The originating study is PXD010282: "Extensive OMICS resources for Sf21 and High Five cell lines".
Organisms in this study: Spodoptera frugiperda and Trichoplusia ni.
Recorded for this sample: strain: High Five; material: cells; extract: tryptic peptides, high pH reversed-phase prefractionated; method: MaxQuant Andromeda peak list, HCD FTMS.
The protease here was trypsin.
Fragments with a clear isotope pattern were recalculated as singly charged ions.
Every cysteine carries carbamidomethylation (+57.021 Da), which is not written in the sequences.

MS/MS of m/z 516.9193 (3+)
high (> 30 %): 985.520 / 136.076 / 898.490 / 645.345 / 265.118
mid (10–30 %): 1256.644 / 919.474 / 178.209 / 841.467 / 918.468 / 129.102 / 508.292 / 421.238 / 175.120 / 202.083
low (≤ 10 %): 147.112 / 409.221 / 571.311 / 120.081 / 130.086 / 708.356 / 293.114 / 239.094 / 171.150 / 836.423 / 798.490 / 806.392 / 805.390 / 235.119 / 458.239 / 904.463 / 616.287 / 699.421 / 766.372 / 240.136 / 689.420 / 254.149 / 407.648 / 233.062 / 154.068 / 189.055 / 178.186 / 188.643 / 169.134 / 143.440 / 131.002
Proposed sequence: YEDGVSGPVHVFSR 99%
Modified residues: none
Molecular formula: C69H101N19O22
Mass error: -0.5 ppm
Intensity explained: 66%
Backbone bonds with an ion: 9 of 13
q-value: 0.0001
Order taken from the database: Y1-E2, G4-V5, P8-V9, F12-S13
Assigned peaks:
mz,ion
120.081,imm. F
136.076,imm. Y
175.120,y1
254.149,GPV internal
265.118,a2
293.114,b2
409.221,y3
421.238,y7++
508.292,y4
571.311,y11++
645.345,y5
841.467,y7
898.490,y8
985.520,y9
1256.644,y12